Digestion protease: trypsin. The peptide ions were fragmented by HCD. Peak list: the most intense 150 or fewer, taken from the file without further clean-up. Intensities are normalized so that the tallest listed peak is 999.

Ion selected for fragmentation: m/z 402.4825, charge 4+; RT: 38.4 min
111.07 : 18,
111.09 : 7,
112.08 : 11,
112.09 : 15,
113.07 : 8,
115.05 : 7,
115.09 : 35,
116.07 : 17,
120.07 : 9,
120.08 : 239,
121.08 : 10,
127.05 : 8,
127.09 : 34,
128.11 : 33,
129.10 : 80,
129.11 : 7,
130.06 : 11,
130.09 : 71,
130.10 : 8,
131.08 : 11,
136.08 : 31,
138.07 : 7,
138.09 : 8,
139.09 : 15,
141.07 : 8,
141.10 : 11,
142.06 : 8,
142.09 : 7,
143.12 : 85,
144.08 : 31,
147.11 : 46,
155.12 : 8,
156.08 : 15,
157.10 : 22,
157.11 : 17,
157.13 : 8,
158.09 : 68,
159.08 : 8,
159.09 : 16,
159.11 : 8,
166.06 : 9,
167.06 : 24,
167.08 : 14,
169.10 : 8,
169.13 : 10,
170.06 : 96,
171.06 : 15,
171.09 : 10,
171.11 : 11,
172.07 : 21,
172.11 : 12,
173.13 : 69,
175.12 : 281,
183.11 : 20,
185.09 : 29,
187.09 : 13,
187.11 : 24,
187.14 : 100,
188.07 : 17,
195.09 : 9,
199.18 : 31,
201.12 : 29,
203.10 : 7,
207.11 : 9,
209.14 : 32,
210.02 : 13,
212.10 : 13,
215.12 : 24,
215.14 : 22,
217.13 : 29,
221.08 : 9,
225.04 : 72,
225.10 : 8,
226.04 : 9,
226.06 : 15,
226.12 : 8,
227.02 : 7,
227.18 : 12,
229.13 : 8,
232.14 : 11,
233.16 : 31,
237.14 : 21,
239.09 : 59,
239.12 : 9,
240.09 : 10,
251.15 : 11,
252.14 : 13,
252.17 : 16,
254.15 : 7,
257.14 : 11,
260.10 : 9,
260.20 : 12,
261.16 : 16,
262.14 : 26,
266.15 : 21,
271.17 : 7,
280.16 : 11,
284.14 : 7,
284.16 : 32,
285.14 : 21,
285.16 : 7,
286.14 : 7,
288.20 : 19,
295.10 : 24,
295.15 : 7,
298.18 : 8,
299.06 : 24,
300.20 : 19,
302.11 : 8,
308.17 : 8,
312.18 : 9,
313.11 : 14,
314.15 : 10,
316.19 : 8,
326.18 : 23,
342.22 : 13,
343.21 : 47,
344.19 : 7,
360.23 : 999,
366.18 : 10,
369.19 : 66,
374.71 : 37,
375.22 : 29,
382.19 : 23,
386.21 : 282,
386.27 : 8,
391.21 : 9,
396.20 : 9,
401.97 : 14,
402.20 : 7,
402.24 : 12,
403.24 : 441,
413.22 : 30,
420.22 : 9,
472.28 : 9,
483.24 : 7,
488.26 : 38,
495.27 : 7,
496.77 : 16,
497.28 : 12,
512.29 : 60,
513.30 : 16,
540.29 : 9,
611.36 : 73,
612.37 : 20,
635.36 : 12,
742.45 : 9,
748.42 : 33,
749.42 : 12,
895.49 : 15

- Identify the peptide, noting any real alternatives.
  VTTLLSPFHVVTHR, 99%

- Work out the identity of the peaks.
  m/z 112.09: immonium R-NH3
m/z 120.08: immonium F
m/z 121.08: immonium F M+1
m/z 129.11: immonium R
m/z 157.11: y1-H2O
m/z 158.09: y1-NH3
m/z 173.13: a2
m/z 175.12: y1
m/z 183.11: b2-H2O
m/z 201.12: b2
m/z 207.11: y3 2+
m/z 280.16: internal-LSP-H2O
m/z 284.16: b3-H2O
m/z 285.16: b3-H2O M+1
m/z 295.15: y2-NH3
m/z 298.18: internal-LSP
m/z 312.18: y2
m/z 316.19: internal-TTL
m/z 374.71: y6 2+
m/z 375.22: y6 2+ M+1
m/z 382.19: internal-PFH
m/z 396.20: y3-NH3
m/z 413.22: y3
m/z 488.26: y8-NH3 2+
m/z 495.27: y4-NH3
m/z 496.77: y8 2+
m/z 497.28: y8 2+ M+1
m/z 512.29: y4
m/z 513.30: y4 M+1
m/z 540.29: y9 2+
m/z 611.36: y5
m/z 612.37: y5 M+1
m/z 748.42: y6
m/z 749.42: y6 M+1
m/z 895.49: y7

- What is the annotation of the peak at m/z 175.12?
  The signal at m/z 175.12 is annotated y1: the last residue (R), charge 1+.

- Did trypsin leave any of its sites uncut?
  There are none.